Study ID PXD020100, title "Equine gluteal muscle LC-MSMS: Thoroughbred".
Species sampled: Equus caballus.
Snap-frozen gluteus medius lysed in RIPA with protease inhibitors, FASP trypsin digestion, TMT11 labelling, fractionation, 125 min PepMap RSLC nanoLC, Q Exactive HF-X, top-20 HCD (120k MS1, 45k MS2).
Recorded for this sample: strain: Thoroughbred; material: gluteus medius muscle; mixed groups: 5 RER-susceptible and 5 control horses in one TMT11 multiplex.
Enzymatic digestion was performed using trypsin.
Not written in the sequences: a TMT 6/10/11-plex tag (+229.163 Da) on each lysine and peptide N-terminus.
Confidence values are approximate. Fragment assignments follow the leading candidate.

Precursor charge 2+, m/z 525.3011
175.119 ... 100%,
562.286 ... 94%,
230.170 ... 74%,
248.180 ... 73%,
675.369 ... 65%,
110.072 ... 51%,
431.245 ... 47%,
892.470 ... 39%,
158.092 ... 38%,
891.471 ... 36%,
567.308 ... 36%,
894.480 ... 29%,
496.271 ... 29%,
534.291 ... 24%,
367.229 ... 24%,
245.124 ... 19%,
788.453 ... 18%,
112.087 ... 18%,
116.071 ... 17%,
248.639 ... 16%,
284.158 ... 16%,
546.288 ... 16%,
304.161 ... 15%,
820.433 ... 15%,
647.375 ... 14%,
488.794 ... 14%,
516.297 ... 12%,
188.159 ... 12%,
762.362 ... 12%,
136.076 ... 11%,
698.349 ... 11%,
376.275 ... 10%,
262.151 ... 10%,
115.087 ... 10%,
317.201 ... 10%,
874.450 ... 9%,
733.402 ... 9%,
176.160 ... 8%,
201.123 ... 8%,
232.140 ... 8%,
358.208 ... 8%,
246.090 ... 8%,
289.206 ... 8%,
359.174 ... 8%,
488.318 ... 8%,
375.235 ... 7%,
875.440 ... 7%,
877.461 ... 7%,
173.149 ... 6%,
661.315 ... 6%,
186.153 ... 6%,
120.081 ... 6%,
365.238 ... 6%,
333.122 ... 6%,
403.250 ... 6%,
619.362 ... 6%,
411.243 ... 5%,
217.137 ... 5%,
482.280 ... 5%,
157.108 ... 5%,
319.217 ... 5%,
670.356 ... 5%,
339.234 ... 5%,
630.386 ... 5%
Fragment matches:
y1 +R 175.12
y2 +S 262.15
y3 +L 375.24
y4 +L 488.32
y5 +M 619.36
y6 +N 733.40
b1 +S 317.20
b2 +N 431.25
b3 +M 562.29
b4 +L 675.37
b5 +L 788.45
y1-H2O 157.11
y1-NH3 158.09
y2-NH3 245.12
y3-NH3 358.21
a1 289.21
a2 403.25
a3 534.29
a4 647.38
precursor-H2O++ 516.30
int NML 359.17
immonium R-NH3 112.09
cleaved tag 230.17
Proposed peptides:
1. SNMLLSR: 0.99
PTMs: only the fixed ones | Chemical formula: C41[13C]4H81N12[15N]O13S | Precursor error: -2.4 ppm | Bond coverage: 6 of 6 | Neutral mass: 1048.588 Da